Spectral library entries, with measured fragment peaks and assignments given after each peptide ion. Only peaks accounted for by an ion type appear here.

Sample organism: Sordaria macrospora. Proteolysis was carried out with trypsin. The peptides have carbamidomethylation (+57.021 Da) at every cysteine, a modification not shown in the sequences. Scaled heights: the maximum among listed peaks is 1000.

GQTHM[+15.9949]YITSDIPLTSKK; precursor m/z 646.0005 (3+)
673.424|1000 y6
1150.480|269 b10
847.375|191 b7
734.293|179 b6
463.287|121 y4
527.318|96 int(PLTSK)
786.506|89 y7
1089.623|77 y10
901.534|76 y8
988.579|67 y9
576.369|61 y5
1086.479|52 b10-CH4SO
183.149|50 int(IP-CO)
211.144|47 int(IP)
304.114|46 int(TSD)
147.113|44 y1
312.192|44 int(PLT)
783.373|41 b7-CH4SO
424.193|41 b4
186.088|40 b2
655.410|39 y6-H2O
136.076|38 imm(Y)
286.104|36 int(TSD-H2O)
362.239|35 y3
317.182|32 int(TSK)
171.076|23 int(TS-H2O)
948.432|23 b8
571.231|21 b5
670.293|21 b6-CH4SO
1133.470|20 b10-NH3
399.227|19 int(PLTS)
275.208|17 y2
507.232|15 b5-CH4SO
189.087|13 int(TS)
1246.552|13 b11-NH3
1263.552|12 b11
169.061|12 b2-NH3
328.211|11 y6-H2O^2
566.739|11 b10-H2O^2
Match confidence: confident